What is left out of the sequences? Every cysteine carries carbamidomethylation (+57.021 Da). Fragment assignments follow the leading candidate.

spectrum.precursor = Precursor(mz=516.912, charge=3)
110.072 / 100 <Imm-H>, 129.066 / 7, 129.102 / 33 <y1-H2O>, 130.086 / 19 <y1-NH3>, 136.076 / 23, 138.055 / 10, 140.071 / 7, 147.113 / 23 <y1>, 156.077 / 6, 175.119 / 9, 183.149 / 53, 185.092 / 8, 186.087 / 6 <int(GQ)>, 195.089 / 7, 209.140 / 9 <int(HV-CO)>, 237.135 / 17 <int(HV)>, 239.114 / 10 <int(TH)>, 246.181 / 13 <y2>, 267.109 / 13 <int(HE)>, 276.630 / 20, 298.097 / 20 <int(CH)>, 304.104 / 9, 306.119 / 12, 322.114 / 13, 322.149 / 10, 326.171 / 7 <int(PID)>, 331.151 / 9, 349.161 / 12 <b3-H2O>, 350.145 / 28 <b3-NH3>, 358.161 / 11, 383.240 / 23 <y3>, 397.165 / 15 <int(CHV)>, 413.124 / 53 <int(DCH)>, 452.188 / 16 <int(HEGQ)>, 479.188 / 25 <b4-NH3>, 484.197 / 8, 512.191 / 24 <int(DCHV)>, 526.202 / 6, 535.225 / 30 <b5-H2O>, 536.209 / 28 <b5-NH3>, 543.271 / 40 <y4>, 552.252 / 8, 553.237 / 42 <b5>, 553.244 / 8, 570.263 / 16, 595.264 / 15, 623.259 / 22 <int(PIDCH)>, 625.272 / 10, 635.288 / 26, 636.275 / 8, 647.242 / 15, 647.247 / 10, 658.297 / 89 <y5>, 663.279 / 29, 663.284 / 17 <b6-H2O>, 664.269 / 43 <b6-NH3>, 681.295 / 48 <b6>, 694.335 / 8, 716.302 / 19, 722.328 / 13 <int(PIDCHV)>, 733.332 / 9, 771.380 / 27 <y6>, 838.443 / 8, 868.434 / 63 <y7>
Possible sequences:
  QTHEGQPIDCHVK (99%)
Modified residues: only the fixed ones
Elemental formula: C64H101N21O22S
Monoisotopic mass: 1547.7151 Da
Matched intensity: 69%
From protein: Gastrula zinc finger protein XlCGF17.1 (LOC118280325, A0A2H1V4N7)
Residues: 242-254
Protein's organism: Spodoptera frugiperda
Neutral mass: 1547.714 Da
Order taken from the database: Q1-G5

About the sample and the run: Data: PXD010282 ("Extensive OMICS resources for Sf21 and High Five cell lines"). The study's record names Spodoptera frugiperda and Trichoplusia ni. Conditions of this sample: strain: Sf21; material: cells; extract: tryptic peptides, high pH reversed-phase prefractionated; method: MaxQuant Andromeda peak list, HCD FTMS. The peptides result from digestion with trypsin. Multiply charged fragments may be listed at their singly charged m/z, since the data were charge-deconvoluted.